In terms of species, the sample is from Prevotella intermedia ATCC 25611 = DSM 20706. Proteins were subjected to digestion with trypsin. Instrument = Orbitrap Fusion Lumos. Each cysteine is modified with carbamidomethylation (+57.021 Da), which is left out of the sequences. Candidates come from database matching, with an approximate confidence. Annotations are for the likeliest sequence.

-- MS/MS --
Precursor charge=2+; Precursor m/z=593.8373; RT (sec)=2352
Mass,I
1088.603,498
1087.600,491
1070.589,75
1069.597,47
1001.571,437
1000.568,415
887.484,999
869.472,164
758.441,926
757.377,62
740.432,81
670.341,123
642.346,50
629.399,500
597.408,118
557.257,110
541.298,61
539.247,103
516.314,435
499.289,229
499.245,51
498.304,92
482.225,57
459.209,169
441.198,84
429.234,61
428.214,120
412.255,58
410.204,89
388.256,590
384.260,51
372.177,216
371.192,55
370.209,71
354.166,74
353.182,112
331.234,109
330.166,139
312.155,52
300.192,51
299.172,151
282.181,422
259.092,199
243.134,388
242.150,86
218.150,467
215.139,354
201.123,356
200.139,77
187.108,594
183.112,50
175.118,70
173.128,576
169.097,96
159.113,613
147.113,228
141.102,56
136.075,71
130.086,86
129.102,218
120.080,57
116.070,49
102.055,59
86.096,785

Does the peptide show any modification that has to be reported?
The answer is no.

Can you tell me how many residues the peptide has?
Length: 11 residues.

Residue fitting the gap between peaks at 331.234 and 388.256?
The two peaks differ by 57.022; this matches glycine (G), residue mass 57.021.

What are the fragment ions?
imm(L/I) = 86.096, imm(E) = 102.055, y1-18 = 129.102, y1-17 = 130.086, y1 = 147.113, a2 = 159.113, b2-18 = 169.097, b2 = 187.108, y2-18 = 200.139, y2-17 = 201.123, int. LE-28 = 215.139, y2 = 218.150, int. IQ = 242.150, int. LE = 243.134, int. EE = 259.092, b3-18 = 282.181, int. IQG = 299.172, b3 = 300.192, int. SLE-18 = 312.155, int. SLE = 330.166, y3 = 331.234, int. EIQ-18 = 353.182, int. LEE-18 = 354.166, int. QGIA = 370.209, int. EIQ = 371.192, int. LEE = 372.177, y4 = 388.256, int. IQGI = 412.255, int. EIQG = 428.214, b4 = 429.234, int. SLEE = 459.209, y5-17 = 499.289, y5 = 516.314, y6 = 629.399, y7-18 = 740.432, y7 = 758.441, y8-18 = 869.472, y8 = 887.484, y9 = 1000.568, y9 isotope = 1001.571, y10-18 = 1069.597, y10 = 1087.600, y10 isotope = 1088.603

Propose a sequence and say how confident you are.
VSLEEIQGIAK, 0.99

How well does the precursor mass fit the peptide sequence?
m/z calculated: 593.8375. Resulting error: -0.4 ppm.